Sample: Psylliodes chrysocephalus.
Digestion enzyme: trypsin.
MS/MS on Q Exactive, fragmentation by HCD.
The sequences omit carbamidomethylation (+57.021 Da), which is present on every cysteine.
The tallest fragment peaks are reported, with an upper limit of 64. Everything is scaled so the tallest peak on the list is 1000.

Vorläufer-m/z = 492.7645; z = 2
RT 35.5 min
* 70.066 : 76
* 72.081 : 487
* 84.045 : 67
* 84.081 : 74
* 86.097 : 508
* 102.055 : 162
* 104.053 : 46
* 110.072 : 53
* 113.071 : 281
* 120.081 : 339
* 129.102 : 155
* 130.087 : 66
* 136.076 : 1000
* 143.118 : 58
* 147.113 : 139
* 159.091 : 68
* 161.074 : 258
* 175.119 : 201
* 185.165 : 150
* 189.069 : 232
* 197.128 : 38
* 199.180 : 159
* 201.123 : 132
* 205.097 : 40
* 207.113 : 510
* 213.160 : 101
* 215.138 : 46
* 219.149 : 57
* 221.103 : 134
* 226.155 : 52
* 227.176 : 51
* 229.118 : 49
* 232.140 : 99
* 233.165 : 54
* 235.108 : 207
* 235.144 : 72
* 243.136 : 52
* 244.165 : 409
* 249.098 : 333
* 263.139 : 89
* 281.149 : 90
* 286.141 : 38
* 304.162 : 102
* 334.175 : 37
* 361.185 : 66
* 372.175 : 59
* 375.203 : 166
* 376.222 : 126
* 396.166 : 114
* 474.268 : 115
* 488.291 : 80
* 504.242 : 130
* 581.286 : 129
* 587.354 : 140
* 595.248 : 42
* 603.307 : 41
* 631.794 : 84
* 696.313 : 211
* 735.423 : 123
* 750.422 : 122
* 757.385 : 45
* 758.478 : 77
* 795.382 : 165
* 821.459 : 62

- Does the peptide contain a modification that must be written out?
  None to report.

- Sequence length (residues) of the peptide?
  Residue count: 8.

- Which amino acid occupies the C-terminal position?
  Residue: lysine (K).

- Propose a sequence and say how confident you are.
  YAYVIMPK
P(correct): 99%
Other possibilities: nothing close

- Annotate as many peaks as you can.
  70.07 (P immonium), 72.08 (V immonium), 84.08 (K-NH3 immonium), 86.10 (L/I immonium), 104.05 (M immonium), 129.10 (y1-H2O), 130.09 (y1-NH3), 136.08 (Y immonium), 147.11 (y1), 185.17 (internal VI-CO), 207.11 (a2), 213.16 (internal VI), 226.16 (y2-H2O), 235.11 (b2), 235.14 (internal YV-CO), 244.17 (y2), 263.14 (internal YV), 334.18 (internal AYV), 375.20 (y3), 376.22 (internal YVI), 488.29 (y4), 587.35 (y5), 750.42 (y6), 821.46 (y7)

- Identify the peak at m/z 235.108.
  The m/z 235.108 peak is b2, meaning the first 2 residues (YA), charge 1+.

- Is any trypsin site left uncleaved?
  It has none.

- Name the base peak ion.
  The ion observed at m/z 136.076 is Y immonium. It represents the immonium ion of tyrosine.

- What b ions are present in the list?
  b2.